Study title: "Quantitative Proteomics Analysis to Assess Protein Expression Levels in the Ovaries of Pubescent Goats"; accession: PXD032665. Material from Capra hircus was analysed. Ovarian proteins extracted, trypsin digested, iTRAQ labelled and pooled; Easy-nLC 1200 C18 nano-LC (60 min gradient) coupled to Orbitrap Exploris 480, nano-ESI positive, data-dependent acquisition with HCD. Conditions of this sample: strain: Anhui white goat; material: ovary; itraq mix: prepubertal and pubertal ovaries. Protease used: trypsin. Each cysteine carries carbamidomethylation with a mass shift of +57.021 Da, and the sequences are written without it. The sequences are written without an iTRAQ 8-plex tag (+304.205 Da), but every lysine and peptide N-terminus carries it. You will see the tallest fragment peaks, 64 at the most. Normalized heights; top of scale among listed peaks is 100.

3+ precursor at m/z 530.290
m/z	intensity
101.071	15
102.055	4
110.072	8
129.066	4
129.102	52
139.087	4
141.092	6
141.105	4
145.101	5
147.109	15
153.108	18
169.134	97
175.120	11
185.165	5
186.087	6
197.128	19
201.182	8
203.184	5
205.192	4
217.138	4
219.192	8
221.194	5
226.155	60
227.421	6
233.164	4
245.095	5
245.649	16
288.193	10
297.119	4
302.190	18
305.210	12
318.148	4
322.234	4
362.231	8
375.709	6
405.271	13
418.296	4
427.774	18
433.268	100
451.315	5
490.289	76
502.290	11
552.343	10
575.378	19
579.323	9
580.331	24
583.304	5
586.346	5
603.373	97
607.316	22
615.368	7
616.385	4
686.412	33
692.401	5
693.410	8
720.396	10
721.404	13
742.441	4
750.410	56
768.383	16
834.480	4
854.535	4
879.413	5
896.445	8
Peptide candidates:
- QFLQGQNFFR - very likely
Modifications: only the fixed ones
Formula: C67[13C]7H109N20[15N]O18
Backbone bonds with an ion: 6 of 9
Order not fixed by the main ion series: G5-Q6, N7-F9
Assigned peaks:
101.071  immonium Q
175.120  y1
405.271  a1
433.268  b1
552.343  a2
580.331  b2
583.304  y4
768.383  y6
879.413  y7-NH3
896.445  y7